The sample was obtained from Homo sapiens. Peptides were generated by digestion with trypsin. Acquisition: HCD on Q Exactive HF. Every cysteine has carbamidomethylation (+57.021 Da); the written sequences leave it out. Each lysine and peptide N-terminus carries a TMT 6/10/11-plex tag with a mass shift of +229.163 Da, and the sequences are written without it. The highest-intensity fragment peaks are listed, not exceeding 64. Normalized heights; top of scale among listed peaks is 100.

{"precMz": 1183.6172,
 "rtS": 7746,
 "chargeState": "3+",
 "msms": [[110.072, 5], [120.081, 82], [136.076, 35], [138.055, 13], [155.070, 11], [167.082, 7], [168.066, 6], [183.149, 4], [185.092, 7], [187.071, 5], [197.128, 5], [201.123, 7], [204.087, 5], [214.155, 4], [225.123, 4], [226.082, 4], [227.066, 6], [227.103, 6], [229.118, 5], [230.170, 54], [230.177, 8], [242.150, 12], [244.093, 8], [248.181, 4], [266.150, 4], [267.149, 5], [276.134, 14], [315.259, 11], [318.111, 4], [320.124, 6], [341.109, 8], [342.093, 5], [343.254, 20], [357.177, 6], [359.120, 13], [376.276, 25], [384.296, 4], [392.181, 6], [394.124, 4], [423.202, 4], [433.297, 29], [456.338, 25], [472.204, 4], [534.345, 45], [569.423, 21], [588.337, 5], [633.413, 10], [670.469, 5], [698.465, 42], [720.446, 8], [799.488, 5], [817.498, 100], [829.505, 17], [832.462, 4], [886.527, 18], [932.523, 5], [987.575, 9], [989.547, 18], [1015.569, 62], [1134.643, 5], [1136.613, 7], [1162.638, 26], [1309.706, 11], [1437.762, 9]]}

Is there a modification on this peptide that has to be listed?
No.

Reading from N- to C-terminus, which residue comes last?
K = lysine.

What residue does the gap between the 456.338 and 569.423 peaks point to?
Between the peaks lies a gap of 113.085, matching leucine or isoleucine (L/I), for which the residue mass is 113.084.

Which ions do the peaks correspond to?
817.498 y6; 120.081 immonium F; 1015.569 b7; 230.170 intact tag; 534.345 y3; 698.465 b4; 136.076 immonium Y; 433.297 y2; 1162.638 b8; 376.276 y1; 456.338 b2; 569.423 b3; 343.254 b1; 886.527 b6; 989.547 y8; 829.505 b5; 276.134 int. FQ; 359.120 int. QDD; 242.150 int. QI; 315.259 a1; 1309.706 b9; 633.413 y4; 1437.762 b10; 987.575 a7; 244.093 int. QD; 720.446 y5; 1136.613 y9; 201.123 int. VT; 167.082 int. PS-H2O; 185.092 int. PS; 357.177 int. IQD; 320.124 int. FGD; 392.181 int. DYL; 187.071 int. GE; 799.488 y6-H2O; 229.118 int. LD; 670.469 a4; 932.523 y7; 1134.643 a8; 214.155 int. QI-CO; 394.124 int. DDY; 472.204 int. IQDD; 318.111 int. EMG; 423.202 int. FFQ

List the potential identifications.
ILLEMGEFFQIQDDYLDLFGDPSVTGK - firm, 99%